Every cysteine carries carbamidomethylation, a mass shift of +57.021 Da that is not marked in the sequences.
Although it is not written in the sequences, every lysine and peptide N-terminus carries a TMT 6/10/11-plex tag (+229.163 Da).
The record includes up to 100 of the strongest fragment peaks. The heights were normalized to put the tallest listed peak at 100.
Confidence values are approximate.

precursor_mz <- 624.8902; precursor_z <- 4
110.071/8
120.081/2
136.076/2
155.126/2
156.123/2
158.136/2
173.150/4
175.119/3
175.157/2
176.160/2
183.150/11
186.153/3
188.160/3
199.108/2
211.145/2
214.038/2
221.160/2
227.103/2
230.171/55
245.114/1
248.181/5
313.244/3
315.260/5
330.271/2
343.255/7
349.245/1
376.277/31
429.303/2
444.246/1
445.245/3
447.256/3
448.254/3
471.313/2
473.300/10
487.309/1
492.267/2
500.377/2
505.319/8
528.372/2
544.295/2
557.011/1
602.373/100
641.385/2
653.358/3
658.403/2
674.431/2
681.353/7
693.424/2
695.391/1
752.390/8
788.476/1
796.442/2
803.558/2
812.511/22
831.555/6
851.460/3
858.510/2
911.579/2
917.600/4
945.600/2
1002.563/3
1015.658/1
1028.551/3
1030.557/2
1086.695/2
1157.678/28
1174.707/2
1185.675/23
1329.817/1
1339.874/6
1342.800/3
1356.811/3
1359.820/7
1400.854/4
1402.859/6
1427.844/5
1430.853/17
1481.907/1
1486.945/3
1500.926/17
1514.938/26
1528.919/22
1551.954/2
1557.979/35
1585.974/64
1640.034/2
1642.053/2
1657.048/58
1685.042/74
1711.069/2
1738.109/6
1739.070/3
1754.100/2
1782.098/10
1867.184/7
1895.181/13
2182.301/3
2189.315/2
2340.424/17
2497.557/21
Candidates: {"LMKNPDKAVPIPEK": "99%"}
Modified residues: only the fixed ones; Elemental formula: C103[13C]16H202N22[15N]4O28S; Calculated mass: 2495.5321 Da; Precursor mass error: -0.2 ppm; Intensity explained: 68%; Cleavages seen: 11 of 13; Protein: PRKR-interacting protein 1 (PRKRIP1, Q9H875); Location: 38-51; Organism: Homo sapiens; Precursor neutral mass: 2495.532 Da; Order not fixed by the main ion series: M2-K3, P5-D6
Peak labels: y1+ (376.277), y2+ (505.319), y3+ (602.373), y5+ (812.511), y6+ (911.579), y8+ (1339.874), y10+ (1551.954), b1+ (343.255), b3+ (831.555), b4+ (945.600), b4++ (473.300), b6+ (1157.678), b7+ (1514.938), b8+ (1585.974), b9+ (1685.042), b10+ (1782.098), b11+ (1895.181), y2-H2O+ (487.309), a1+ (315.260), a3+ (803.558), a4+ (917.600), a7+ (1486.945), a8+ (1557.979), a9+ (1657.048), a10+ (1754.100), a11+ (1867.184), int PI-CO (183.150), int PE-CO (199.108), int PI (211.145), int PE (227.103), int KA (429.303), int KAV (528.372), int PDKA (641.385), cleaved tag (230.171)

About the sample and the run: Sample source (organism): Homo sapiens. Experimental condition: strain: iPSC line with NKX2-1 GFP and SFTPC tdTomato reporters; material: iPSC-derived alveolar epithelial type 2 cells; genotype: doxycycline-inducible KRAS G12D in AAVS1; extract: whole proteome; tmt mix: doxycycline vs vehicle. Protease: trypsin. Run on Q Exactive HF-X. Processing: isotope clusters collapsed and converted to charge 1; other peaks left as measured.